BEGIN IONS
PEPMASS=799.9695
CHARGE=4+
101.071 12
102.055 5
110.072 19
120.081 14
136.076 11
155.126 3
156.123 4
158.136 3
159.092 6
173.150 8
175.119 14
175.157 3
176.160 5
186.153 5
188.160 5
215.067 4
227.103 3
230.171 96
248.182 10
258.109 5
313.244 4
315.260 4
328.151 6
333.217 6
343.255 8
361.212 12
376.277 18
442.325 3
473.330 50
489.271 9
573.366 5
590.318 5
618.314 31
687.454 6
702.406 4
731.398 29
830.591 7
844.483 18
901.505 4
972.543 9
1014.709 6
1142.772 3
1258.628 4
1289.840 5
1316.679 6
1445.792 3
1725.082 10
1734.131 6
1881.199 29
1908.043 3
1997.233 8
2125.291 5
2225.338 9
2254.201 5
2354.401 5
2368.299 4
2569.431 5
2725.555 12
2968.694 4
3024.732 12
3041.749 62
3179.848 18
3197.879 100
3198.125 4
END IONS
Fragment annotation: y(1) 376.277 | y(2) 473.330 | y(3) 830.591 | y(5) 1014.709 | y(6) 1142.772 | y(7) 1289.840 | y(9) 1734.131 | y(10) 1881.199 | y(13) 2225.338 | b(1) 361.212 | b(2) 489.271 | b(3) 618.314 | b(4) 731.398 | b(5) 844.483 | b(6) 972.543 | b(9) 1316.679 | b(12) 1908.043 | b(15) 2254.201 | a(1) 333.217 | a(3) 590.318 | Q immonium 101.071 | E immonium 102.055 | F immonium 120.081 | intact tag 230.171
Ranking:
1) [TMT6plex]-MQELLQTQDFSK[TMT6plex]FQALK[TMT6plex]PK[TMT6plex], probability 99%
PTMs: a TMT 6/10/11-plex tag on the N-terminus, a TMT 6/10/11-plex tag on K12, a TMT 6/10/11-plex tag on K17 and a TMT 6/10/11-plex tag on K19; Chemical formula: C135[13C]16H246N30[15N]4O38S; Calculated monoisotopic mass: 3195.8501 Da; Precursor mass error: -0.4 ppm; Bond coverage: 15 of 18; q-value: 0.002; Measured neutral mass: 3195.849 Da

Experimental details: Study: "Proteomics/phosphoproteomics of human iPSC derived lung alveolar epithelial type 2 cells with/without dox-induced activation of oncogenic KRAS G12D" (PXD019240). The sample originates from Homo sapiens. Conditions of this sample: strain: iPSC line with NKX2-1 GFP and SFTPC tdTomato reporters; material: iPSC-derived alveolar epithelial type 2 cells; genotype: doxycycline-inducible KRAS G12D in AAVS1; extract: whole proteome; tmt mix: doxycycline vs vehicle. The protease here was trypsin. The data come from Q Exactive HF-X. Fragment m/z values are singly charged equivalents where a charge could be assigned, and as recorded otherwise.